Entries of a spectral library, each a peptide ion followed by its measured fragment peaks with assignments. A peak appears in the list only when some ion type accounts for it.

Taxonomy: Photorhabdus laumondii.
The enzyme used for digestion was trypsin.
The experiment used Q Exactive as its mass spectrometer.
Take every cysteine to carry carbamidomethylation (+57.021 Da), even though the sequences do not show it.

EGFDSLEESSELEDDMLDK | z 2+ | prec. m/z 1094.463
169.061   62 <b2-H2O>;
173.128   73 <int. SL-CO>;
177.102   38 <int. GF-CO>;
183.113   40 <int. SL-H2O>;
187.071   201 <b2>;
201.124   106 <int. SL>;
203.066   91 <int. DS>;
205.098   42 <int. GF>;
217.081   39 <int. ES>;
243.134   125 <int. LE>;
259.092   104 <int. EE>;
262.140   352 <y2>;
263.103   108 <int. FD>;
312.155   72 <int. SLE-H2O>;
316.127   206 <b3-H2O>;
320.124   104 <int. GFD>;
330.167   92 <int. SLE>;
332.125   90 <int. FDS-H2O>;
334.141   77 <b3>;
350.135   107 <int. FDS>;
372.177   63 <int. LEE>;
375.224   244 <y3>;
407.156   63 <int. GFDS>;
431.157   314 <b4-H2O>;
445.197   82 <int. DSLE>;
449.167   228 <b4>;
459.209   84 <int. SLEE>;
473.184   47 <int. LEDD>;
506.265   347 <y4>;
518.188   568 <b5-H2O>;
536.199   161 <b5>;
603.280   130 <y5-H2O>;
604.266   92 <y5-NH3>;
621.291   471 <y5>;
631.271   248 <b6-H2O>;
649.283   161 <b6>;
736.318   410 <y6>;
750.327   48 <a7>;
760.313   214 <b7-H2O>;
778.326   156 <b7>;
847.347   87 <y7-H2O>;
865.361   460 <y7>;
889.354   110 <b8-H2O>;
976.388   63 <b9-H2O>;
978.445   479 <y8>;
1089.471   69 <y9-H2O>;
1107.487   239 <y9>;
1176.505   39 <y10-H2O>;
1192.457   40 <b11-H2O>;
1194.520   615 <y10>;
1210.478   38 <b11>;
1281.554   965 <y11>;
1392.587   208 <y12-H2O>;
1410.597   862 <y12>;
1521.628   254 <y13-H2O>;
1539.639   999 <y13>;
1652.722   296 <y14>;
1721.741   39 <y15-H2O>;
1739.756   264 <y15>;
1854.781   136 <y16>
Assignment confidence: firm

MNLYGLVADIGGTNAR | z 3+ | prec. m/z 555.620
136.076   39 <immonium Y>;
141.065   12 <int. GT-H2O>;
143.118   33 <int. GL-CO>;
159.077   16 <int. GT>;
171.113   46 <int. GL>;
175.119   49 <y1>;
185.165   12 <int. LV-CO>;
187.072   41 <int. AD>;
200.140   16 <int. NL-CO>;
201.124   99 <int. DI-CO>;
213.160   11 <int. LV>;
216.098   11 <int. TN>;
228.134   14 <int. NL>;
229.065   16 <b2-NH3>;
229.116   24 <int. DI>;
246.091   143 <b2>;
246.156   25 <y2>;
250.632   14 <y5-H2O^2+>;
270.181   32 <int. GLV>;
279.143   22 <y6-H2O^2+>;
286.140   61 <int. VAD>;
334.177   50 <int. LYG>;
343.172   18 <y3-NH3>;
344.692   24 <y7^2+>;
359.175   108 <b3>;
391.198   15 <int. NLY>;
433.247   14 <int. YGLV>;
443.236   11 <y4-H2O>;
447.261   10 <int. LYGL>;
448.218   18 <int. NLYG>;
461.246   37 <y4>;
494.244   18 <a4>;
500.257   14 <y5-H2O>;
518.269   235 <y5>;
522.238   23 <b4>;
557.280   55 <y6-H2O>;
558.269   34 <y6-NH3>;
562.234   34 <b5-NH3>;
575.290   999 <y6>;
579.259   43 <b5>;
664.349   44 <a6>;
675.318   93 <b6-NH3>;
688.374   149 <y7>;
692.344   130 <b6>;
763.413   13 <a7>;
774.385   67 <b7-NH3>;
785.385   15 <y8-H2O>;
791.412   54 <b7>;
803.401   144 <y8>;
845.425   11 <b8-NH3>;
856.431   21 <y9-H2O>;
874.439   105 <y9>;
973.511   18 <y10>;
977.470   30 <b9>
Assignment confidence: firm

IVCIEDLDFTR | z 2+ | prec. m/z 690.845
102.056   33 <immonium E>;
120.081   156 <immonium F>;
133.043   507 <immonium C(cam)>;
175.119   181 <y1>;
185.165   959 <a2>;
213.160   379 <b2>;
232.112   30 <int. VC-CO>;
246.127   713 <int. CI-CO>;
260.107   161 <int. VC>;
274.123   190 <int. CI>;
276.167   61 <y2>;
373.191   410 <b3>;
374.200   37 <b3 iso1>;
403.166   83 <int. CIE>;
423.235   258 <y3>;
518.191   65 <int. CIED>;
538.262   176 <y4>;
575.767   49 <y9-H2O^2+>;
576.262   52 <y9-NH3^2+>;
584.770   76 <y9^2+>;
651.347   337 <y5>;
766.374   380 <y6>;
877.408   111 <y7-H2O>;
895.416   999 <y7>;
1008.501   586 <y8>;
1151.499   85 <y9-NH3>;
1152.519   39 <y9-NH3 iso1>;
1168.532   957 <y9>;
1267.599   102 <y10>
Assignment confidence: firm

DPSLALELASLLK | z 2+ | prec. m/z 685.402
129.103   56 <y1-H2O>;
130.087   59 <y1-NH3>;
147.113   124 <y1>;
157.133   29 <int. LA-CO>;
173.129   111 <int. SL-CO>;
185.092   424 <a2>;
185.128   51 <int. LA>;
195.077   89 <b2-H2O>;
201.124   92 <int. SL>;
213.087   303 <b2>;
243.133   30 <int. LE>;
254.149   65 <int. SLA-H2O>;
260.197   104 <y2>;
272.125   32 <a3>;
272.161   68 <int. SLA>;
280.166   68 <int. PSL-H2O>;
282.109   884 <b3-H2O>;
298.177   63 <int. PSL>;
300.119   608 <b3>;
314.172   40 <int. ALE>;
356.219   19 <int. LEL>;
369.215   68 <int. PSLA>;
373.282   61 <y3>;
385.205   88 <a4>;
385.247   27 <int. SLAL>;
395.193   313 <b4-H2O>;
401.204   10 <int. ELAS>;
413.203   122 <b4>;
427.257   44 <int. LALE>;
456.243   41 <a5>;
460.314   195 <y4>;
466.231   55 <b5-H2O>;
484.241   342 <b5>;
531.350   162 <y5>;
570.353   20 <y11-H2O^2+>;
597.326   102 <b6>;
627.885   56 <y12^2+>;
644.434   204 <y6>;
676.396   19 <p-H2O^2+>;
708.355   11 <b7-H2O>;
726.367   69 <b7>;
773.477   383 <y7>;
839.453   30 <b8>;
886.562   577 <y8>;
939.585   21 <y9-H2O>;
957.599   999 <y9>;
1070.683   220 <y10>;
1157.716   208 <y11>
Assignment confidence: firm

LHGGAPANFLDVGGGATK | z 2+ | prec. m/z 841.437
120.081   27 <immonium F>;
129.103   114 <y1-H2O>;
130.087   38 <y1-NH3>;
147.113   90 <y1>;
195.088   51 <int. HG>;
223.156   204 <a2>;
230.150   23 <y2-H2O>;
248.161   102 <y2>;
251.151   999 <b2>;
252.112   31 <int. HGG>;
283.140   24 <int. PAN>;
290.161   19 <b3-H2O>;
308.172   141 <b3>;
319.198   25 <y3>;
323.147   165 <int. HGGA>;
365.193   103 <b4>;
376.221   45 <y4>;
408.236   187 <a5>;
418.221   35 <b5-H2O>;
430.214   18 <int. PANF>;
433.242   49 <y5>;
436.231   545 <b5>;
490.263   231 <y6>;
533.285   20 <b6>;
547.274   23 <b11^2+>;
589.331   278 <y7>;
604.321   29 <b7>;
623.829   28 <y13^2+>;
624.325   33 <y13^2+ iso1>;
658.319   53 <int. PANFLD>;
704.358   137 <y8>;
718.365   50 <b8>;
775.890   30 <y17-H2O^2+>;
776.387   39 <y17-NH3^2+>;
784.895   336 <y17^2+>;
817.442   80 <y9>;
832.426   63 <p-H2O^2+>;
832.935   93 <p-H2O^2+ iso1>;
865.433   50 <b9>;
964.516   72 <y10>;
978.526   28 <b10>;
1078.555   59 <y11>;
1093.547   83 <b11>;
1149.592   34 <y12>;
1150.577   23 <y12 iso1>;
1192.618   32 <b12>;
1228.626   30 <y13-H2O>;
1246.645   567 <y13>;
1249.627   17 <b13>;
1317.682   50 <y14>;
1374.704   89 <y15>;
1414.708   31 <y16-NH3>;
1431.725   524 <y16>;
1434.712   20 <b16>
Assignment confidence: firm

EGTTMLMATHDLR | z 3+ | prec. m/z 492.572
102.056   179 <a1>;
104.053   285 <immonium M>;
110.072   223 <immonium H>;
159.077   144 <a2>;
169.061   232 <b2-H2O>;
175.090   83 <int. MA-CO>;
175.107   97 <int. TT-CO>;
175.120   222 <y1>;
185.092   162 <int. TT-H2O>;
187.072   140 <b2>;
203.085   58 <int. MA>;
203.103   61 <int. TT>;
205.101   235 <int. TM-CO>;
217.137   762 <int. ML-CO>;
233.096   225 <int. TM>;
245.132   414 <int. ML>;
253.093   61 <int. HD>;
270.109   138 <b3-H2O>;
270.648   251 <y4^2+>;
288.203   999 <y2>;
312.168   45 <y5-H2O^2+>;
316.170   46 <int. LMA>;
321.172   274 <y5^2+>;
346.180   93 <int. TML>;
347.687   59 <y6-H2O^2+>;
356.691   361 <y6^2+>;
371.157   291 <b4-H2O>;
376.175   51 <int. MLM>;
403.231   212 <y3>;
413.206   118 <y7-H2O^2+>;
422.211   638 <y7^2+>;
425.180   49 <int. ATHD>;
467.228   79 <int. THDL>;
468.226   49 <int. THDL iso1>;
469.749   77 <y8-H2O^2+>;
478.754   626 <y8^2+>;
540.290   351 <y4>;
544.274   291 <y9^2+>;
594.798   113 <y10^2+>;
641.338   500 <y5>;
694.366   51 <y6-H2O>;
712.375   955 <y6>;
843.415   689 <y7>;
956.500   265 <y8>;
1087.532   49 <y9>
Assignment confidence: firm